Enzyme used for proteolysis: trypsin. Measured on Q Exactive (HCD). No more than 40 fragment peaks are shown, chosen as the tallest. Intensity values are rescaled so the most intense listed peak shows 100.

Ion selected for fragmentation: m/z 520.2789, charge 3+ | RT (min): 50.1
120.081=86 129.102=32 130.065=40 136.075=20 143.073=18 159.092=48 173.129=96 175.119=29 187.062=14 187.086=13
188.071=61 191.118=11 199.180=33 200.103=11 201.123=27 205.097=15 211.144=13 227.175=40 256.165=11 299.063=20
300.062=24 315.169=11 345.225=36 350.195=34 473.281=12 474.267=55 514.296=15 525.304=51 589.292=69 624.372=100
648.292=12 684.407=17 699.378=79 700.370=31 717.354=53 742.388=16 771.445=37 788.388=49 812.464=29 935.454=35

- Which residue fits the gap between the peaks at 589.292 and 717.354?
  Peak-to-peak difference 128.062; matches glutamine (Q), residue mass 128.059.

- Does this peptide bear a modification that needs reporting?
  None.

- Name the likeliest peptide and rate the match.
  KGEPIVFAQDEGIR (prob. 99%)

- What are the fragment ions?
  175.119 -> y1, 345.225 -> y3, 474.267 -> y4, 589.292 -> y5, 717.354 -> y6, 788.388 -> y7, 935.454 -> y8, 315.169 -> b3, 525.304 -> b5, 624.372 -> b6, 771.445 -> b7, 200.103 -> internal AQ, 211.144 -> internal PI, 120.081 -> imm. F

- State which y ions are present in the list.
  y1, y3, y4, y5, y6, y7 and y8.

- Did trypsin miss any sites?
  missed=1; after K1.

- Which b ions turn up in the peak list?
  b3, b5, b6 and b7.